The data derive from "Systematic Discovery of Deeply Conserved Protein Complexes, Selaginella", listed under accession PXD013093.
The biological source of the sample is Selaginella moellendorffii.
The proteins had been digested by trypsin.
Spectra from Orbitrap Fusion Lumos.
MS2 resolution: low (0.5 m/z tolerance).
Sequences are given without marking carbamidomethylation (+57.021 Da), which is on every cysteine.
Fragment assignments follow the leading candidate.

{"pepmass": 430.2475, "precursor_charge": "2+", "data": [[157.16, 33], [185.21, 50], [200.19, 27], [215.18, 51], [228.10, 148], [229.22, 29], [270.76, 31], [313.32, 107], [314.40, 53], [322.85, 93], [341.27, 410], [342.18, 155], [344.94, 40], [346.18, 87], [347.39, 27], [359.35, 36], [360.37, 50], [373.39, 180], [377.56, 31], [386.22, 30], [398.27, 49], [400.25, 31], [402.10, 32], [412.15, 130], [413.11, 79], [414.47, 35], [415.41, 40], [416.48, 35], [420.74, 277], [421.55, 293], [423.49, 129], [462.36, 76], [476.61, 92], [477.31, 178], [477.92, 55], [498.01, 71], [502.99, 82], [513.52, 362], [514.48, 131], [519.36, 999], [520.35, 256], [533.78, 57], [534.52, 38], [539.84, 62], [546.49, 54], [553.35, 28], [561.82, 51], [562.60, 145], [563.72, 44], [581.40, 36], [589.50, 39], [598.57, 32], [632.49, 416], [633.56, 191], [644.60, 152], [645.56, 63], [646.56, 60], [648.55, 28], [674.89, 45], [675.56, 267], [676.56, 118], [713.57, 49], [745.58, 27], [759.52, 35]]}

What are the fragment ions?
y5+	519.36
y6+	632.49
b4+	341.27
b6+	513.52
parent-H2O++	421.55
y5+ isotope	520.35
y6+ isotope	633.56
y7++	373.39
b3+	228.10
b6+ isotope	514.48
a4+	313.32
y4+	462.36
b8+	713.57
b5+	398.27
a3+	200.19
y7+	745.58

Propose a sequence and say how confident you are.
1. GGLLGDSIK (confidence 99%)

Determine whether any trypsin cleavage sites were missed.
The peptide contains none.

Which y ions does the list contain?
y4, y5, y6 and y7.